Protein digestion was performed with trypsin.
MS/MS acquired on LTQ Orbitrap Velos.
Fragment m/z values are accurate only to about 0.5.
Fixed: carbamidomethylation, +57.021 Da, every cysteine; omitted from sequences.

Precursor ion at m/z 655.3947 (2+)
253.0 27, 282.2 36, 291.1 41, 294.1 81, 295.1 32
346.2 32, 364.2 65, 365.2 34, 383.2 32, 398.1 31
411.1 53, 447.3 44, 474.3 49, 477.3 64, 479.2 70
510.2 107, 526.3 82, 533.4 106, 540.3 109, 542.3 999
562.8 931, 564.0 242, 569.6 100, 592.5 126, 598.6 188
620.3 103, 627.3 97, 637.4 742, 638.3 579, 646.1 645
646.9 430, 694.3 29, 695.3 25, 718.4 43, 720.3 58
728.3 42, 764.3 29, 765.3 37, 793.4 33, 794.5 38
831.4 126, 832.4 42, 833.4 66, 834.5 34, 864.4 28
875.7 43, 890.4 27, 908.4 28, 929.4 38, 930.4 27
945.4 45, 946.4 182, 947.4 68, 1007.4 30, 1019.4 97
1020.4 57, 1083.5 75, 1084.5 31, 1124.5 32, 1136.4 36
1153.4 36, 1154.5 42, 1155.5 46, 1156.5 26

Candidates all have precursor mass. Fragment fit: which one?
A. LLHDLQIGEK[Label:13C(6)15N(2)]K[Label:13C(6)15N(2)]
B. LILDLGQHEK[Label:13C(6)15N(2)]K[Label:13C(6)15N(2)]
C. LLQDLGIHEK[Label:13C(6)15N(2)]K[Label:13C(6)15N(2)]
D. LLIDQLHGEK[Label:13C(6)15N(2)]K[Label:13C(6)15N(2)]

LLHDLQIGEK[Label:13C(6)15N(2)]K[Label:13C(6)15N(2)] (A). Count the b and y ions that match: 17 for A, 8 for B, 9 for C and 11 for D.

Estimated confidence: high
Peak annotations: y2 at 291.1, b3-H2O at 346.2, b3 at 364.2, y4 at 477.3, b4 at 479.2, b9++ at 510.2, y9-H2O++ at 533.4, y9++ at 542.3, precursor-H2O++ at 646.1, y6 at 718.4, b6 at 720.3, y7 at 831.4, y7 M+1 at 832.4, b7 at 833.4, b7 M+1 at 834.5, b8 at 890.4, y8-NH3 at 929.4, y8-NH3 M+1 at 930.4, y8 at 946.4, y8 M+1 at 947.4, b9 at 1019.4, b9 M+1 at 1020.4, y9 at 1083.5, y9 M+1 at 1084.5, b10 at 1155.5, b10 M+1 at 1156.5